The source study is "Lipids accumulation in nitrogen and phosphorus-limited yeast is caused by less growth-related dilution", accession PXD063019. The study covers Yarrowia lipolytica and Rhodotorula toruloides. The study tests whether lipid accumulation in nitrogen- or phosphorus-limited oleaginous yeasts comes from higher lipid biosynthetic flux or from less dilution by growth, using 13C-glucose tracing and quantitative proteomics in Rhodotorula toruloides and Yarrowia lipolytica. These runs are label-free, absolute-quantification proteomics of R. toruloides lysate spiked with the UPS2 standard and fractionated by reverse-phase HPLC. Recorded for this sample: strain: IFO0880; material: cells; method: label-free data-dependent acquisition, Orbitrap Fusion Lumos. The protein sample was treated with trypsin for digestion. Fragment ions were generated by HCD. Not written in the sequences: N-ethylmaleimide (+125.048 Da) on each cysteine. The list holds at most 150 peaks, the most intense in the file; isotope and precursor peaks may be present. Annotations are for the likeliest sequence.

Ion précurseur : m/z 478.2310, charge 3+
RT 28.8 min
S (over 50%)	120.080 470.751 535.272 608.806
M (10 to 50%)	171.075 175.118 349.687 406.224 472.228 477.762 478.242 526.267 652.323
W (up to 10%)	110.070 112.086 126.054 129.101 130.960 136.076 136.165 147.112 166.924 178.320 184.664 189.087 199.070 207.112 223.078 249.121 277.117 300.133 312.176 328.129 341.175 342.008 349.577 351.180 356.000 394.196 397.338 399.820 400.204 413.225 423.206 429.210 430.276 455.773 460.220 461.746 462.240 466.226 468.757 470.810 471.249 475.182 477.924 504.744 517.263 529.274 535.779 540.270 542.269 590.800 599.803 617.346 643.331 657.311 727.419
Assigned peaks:
- y(1) +R, 175.118
- y(2) +H, 312.176
- y(3) +T, 413.225
- y(4) +E, 542.269
- y(5)++ +R, 349.687
- y(7)++ +EL, 470.751
- y(8)++ +E, 535.272
- y(9)++ +F, 608.806
- y(10)++ +S, 652.323
- y(5)-NH3++, 341.175
- y(7)-H2O++, 461.746
- y(7)-NH3++, 462.240
- y(8)-H2O++, 526.267
- y(9)-H2O++, 599.803
- b(2)-H2O, 199.070
- b(4)-H2O, 475.182
- a(2), 189.087
- p-H2O+++, 472.228
- internal FE-CO, 249.121
- internal FE, 277.117
- imm. H, 110.070
- imm. R-NH3, 112.086
- imm. F, 120.080
- y(7)++ isotope, 471.249
- y(8)++ isotope, 535.779
Proposed peptide: ESFEELRETHR (0.99)
Mods: none
Precursor mass error: -2.2 ppm
Bonds covered: 9 of 10